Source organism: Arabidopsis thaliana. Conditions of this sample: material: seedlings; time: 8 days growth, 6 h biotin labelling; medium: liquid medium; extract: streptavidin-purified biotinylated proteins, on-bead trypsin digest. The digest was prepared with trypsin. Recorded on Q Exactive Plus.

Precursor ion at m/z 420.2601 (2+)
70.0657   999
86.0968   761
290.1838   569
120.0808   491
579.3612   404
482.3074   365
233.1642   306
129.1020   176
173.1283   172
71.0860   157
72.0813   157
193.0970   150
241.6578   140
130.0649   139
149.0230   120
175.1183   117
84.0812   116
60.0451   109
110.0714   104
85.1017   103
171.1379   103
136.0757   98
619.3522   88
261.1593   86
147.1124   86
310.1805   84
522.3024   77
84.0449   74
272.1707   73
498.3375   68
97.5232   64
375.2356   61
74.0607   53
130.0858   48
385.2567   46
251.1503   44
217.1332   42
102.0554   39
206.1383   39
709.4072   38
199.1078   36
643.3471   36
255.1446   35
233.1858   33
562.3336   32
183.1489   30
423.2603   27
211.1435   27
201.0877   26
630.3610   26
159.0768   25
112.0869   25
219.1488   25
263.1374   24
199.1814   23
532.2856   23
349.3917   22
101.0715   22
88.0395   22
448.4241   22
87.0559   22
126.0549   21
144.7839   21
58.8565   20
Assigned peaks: y1 at 175.12, y2 at 272.17, y3 at 385.26, y4 at 482.31, y4^2 at 241.66, y5 at 579.36, y5^2 at 290.18, b2 at 261.16, y2-NH3 at 255.14, y5-NH3 at 562.33, a2 at 233.16, internal LP-CO at 183.15, internal LP at 211.14, immonium P at 70.07, immonium L/I at 86.10, immonium R-NH3 at 112.09, immonium F at 120.08
Match: FLPPLPR
Estimated confidence: 0.98
Chemical formula: C42H66N10O8
Calculated mass: 838.5065 Da
Bonds covered: 5 of 6
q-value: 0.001